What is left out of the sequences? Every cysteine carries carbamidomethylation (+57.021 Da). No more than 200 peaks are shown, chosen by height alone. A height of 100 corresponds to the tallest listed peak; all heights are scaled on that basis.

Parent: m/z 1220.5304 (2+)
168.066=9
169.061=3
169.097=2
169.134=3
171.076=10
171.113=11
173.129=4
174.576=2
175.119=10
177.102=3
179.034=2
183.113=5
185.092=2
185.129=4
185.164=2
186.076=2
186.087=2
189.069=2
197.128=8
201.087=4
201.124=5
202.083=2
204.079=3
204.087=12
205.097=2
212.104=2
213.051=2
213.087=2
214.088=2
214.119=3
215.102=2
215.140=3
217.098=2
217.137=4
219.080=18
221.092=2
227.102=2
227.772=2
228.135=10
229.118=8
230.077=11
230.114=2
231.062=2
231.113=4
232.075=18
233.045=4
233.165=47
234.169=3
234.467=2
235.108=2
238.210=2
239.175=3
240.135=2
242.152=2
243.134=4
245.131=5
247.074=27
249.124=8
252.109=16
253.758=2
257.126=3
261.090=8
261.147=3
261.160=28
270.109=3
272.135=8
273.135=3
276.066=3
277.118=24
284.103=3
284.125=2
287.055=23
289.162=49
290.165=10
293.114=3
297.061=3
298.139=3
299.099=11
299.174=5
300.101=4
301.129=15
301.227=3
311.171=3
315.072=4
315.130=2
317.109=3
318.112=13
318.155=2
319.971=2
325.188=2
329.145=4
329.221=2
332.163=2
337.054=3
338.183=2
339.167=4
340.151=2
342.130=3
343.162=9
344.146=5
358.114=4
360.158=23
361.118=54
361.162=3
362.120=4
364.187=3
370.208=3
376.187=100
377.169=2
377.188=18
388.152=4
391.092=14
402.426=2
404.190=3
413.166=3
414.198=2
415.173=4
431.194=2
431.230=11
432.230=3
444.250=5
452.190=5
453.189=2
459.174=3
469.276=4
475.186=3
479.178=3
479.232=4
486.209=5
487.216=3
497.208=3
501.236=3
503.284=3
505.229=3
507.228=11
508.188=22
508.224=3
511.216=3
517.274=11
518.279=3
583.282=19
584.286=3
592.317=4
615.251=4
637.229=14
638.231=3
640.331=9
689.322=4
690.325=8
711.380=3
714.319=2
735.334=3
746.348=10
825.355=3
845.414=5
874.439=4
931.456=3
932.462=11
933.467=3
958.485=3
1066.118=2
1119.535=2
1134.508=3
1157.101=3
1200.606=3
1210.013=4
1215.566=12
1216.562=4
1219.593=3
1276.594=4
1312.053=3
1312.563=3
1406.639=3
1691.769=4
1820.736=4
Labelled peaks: a2 (233.17) | a2 iso1 (234.17) | y2-H2O (243.13) | y2 (261.15) | b2 (261.16) | internal NAE (315.13) | internal DVQ (343.16) | internal LDD (344.15) | internal LDM (360.16) | internal LDM iso1 (361.16) | b3 (376.19) | b3 iso1 (377.19) | internal DDC (391.09) | internal YHN (415.17) | internal HNAE (452.19) | internal HNAE iso1 (453.19) | internal DMLD (475.19) | a4 (479.23) | internal YHNA (486.21) | internal YHNA iso1 (487.22) | b4 (507.23) | y5 (583.28) | y5 iso1 (584.29) | b6 (735.33) | y6 (746.35) | y7 (845.41) | y10 (1200.61) | y15 (1820.74)
Interpretation: FLDMLDDCDDVQQVYHNAEL
Probability correct: 99%
Modified residues: only the fixed ones | Calculated monoisotopic mass: 2439.0359 Da | Explained intensity: 29% | Backbone bonds with an ion: 10 of 19 | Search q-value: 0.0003 | Observed mass: 2439.046 Da | Residues whose order the peaks leave open: F1-L2, D7-D10, V11-Q13, H16-A18, E19-L20

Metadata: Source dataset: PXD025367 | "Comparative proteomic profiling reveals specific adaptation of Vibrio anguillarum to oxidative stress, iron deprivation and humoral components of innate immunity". The sample material stems from Vibrio anguillarum. Digestion of the proteins employed trypsin. These are HCD spectra acquired on Q Exactive.